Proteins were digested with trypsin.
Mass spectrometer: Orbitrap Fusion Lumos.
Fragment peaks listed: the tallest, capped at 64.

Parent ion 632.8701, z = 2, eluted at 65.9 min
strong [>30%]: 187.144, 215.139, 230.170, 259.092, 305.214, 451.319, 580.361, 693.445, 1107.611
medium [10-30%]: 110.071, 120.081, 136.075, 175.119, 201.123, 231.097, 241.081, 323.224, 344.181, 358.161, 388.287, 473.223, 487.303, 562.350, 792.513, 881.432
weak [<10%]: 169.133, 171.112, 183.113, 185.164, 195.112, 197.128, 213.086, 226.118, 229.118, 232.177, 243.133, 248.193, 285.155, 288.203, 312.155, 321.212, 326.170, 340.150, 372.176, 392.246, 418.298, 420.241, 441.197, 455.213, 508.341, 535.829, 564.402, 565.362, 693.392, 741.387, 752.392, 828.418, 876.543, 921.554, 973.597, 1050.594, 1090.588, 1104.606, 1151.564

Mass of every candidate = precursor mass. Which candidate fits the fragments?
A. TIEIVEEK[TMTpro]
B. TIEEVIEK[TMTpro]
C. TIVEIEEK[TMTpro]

B (TIEEVIEK[TMTpro]).

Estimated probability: 0.90
Other contenders: TLEEVLEK[TMTpro] - 0.10
Assignments (best match):
187.144,a2
451.319,y1
580.361,y2
693.445,y3
215.139,b2
259.092,int EE
305.214,cleaved tag
473.223,b4
344.181,b3
792.513,y4
241.081,int EE-18
562.350,y2-18
358.161,int EEV
231.097,int EE-28
201.123,int EV-28
243.133,int IE
340.150,int EEV-18
229.118,int EV
455.213,b4-18
326.170,b3-18
1050.594,y6
921.554,y5
197.128,b2-18
372.176,int IEE